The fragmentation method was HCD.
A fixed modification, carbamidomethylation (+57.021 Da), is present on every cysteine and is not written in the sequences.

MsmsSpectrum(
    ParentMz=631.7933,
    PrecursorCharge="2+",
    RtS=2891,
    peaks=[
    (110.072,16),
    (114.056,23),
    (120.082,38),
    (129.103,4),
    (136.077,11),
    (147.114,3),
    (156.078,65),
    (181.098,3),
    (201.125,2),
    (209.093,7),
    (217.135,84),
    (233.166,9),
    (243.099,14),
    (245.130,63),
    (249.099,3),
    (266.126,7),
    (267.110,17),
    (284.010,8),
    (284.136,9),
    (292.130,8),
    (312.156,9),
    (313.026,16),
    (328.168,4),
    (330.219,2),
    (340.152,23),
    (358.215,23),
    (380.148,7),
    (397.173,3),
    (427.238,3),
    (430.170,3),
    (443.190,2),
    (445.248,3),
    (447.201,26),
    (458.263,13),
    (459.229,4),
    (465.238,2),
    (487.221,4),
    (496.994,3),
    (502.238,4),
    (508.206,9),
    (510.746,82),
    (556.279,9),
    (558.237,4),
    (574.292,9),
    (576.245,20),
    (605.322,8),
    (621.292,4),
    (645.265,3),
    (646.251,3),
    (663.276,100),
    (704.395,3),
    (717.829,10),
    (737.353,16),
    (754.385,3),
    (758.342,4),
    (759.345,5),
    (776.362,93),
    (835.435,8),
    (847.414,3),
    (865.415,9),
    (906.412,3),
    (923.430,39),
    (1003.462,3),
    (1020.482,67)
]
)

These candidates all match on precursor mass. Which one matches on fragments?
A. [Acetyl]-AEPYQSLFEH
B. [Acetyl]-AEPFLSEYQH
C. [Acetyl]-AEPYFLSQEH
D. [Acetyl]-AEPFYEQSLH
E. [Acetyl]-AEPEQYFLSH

Result: B, [Acetyl]-AEPFLSEYQH. Per candidate, the matched b and y ions number 7 for A, 13 for B, 7 for C, 9 for D and 7 for E.

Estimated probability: 99%
Assignments: 110.072 imm(H); 114.056 b(1); 120.082 imm(F); 136.077 imm(Y); 156.078 y(1); 201.125 internal LS; 217.135 internal PF-CO; 243.099 b(2); 245.130 internal PF; 266.126 y(2)-H2O; 267.110 y(2)-NH3; 284.136 y(2); 292.130 internal YQ; 312.156 a(3); 340.152 b(3); 358.215 internal PFL; 380.148 internal SEY; 430.170 y(3)-NH3; 445.248 internal PFLS; 447.201 y(3); 459.229 a(4); 487.221 b(4); 508.206 internal SEYQ; 510.746 y(8)++; 558.237 y(4)-H2O; 574.292 internal PFLSE; 576.245 y(4); 645.265 y(5)-H2O; 646.251 y(5)-NH3; 663.276 y(5); 737.353 internal PFLSEY; 776.362 y(6); 906.412 y(7)-NH3; 923.430 y(7); 1003.462 y(8)-NH3; 1020.482 y(8)